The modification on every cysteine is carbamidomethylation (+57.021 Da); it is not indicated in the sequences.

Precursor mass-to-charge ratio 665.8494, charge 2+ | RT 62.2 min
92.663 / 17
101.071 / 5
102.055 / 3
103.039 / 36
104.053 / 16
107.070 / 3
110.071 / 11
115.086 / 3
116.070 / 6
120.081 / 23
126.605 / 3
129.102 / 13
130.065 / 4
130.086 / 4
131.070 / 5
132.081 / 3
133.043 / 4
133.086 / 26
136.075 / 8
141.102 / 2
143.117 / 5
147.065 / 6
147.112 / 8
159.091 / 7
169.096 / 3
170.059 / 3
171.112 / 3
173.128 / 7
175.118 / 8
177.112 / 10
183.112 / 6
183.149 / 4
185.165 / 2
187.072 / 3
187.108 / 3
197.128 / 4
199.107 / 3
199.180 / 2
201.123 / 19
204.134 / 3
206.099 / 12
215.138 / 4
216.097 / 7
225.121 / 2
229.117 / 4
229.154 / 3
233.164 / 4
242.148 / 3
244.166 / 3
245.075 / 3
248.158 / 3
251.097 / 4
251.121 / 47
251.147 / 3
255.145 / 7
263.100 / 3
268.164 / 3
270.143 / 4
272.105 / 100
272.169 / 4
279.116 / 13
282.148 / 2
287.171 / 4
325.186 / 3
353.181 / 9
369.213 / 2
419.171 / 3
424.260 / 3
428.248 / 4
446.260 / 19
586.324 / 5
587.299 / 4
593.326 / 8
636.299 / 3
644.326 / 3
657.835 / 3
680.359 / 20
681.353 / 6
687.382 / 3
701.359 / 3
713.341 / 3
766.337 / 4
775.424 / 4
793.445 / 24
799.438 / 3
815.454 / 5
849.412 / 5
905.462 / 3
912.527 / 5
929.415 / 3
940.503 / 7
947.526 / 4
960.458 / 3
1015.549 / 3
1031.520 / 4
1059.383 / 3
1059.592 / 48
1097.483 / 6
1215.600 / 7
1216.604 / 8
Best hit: [+43.0058]-PMFIVNTNVPR
Reliability: favoured, 70%
Precursor neutral mass: 1329.684 Da
Fragment annotation: 272.105 (b2) | 1059.592 (y9) | 120.081 (imm(F)) | 104.053 (imm(M)) | 175.118 (y1) | 255.145 (y2-NH3) | 912.527 (y8) | 586.324 (y5) | 428.248 (int. IVNT) | 272.169 (y2) | 587.299 (y10-NH3²⁺) | 799.438 (y7) | 960.458 (b8) | 419.171 (b3)

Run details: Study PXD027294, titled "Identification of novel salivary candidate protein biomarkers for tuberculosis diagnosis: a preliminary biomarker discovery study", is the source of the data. Sample: Homo sapiens. Experimental condition: material: saliva. Digested with trypsin. The mass spectrometer used was Q Exactive, with HCD as the fragmentation method.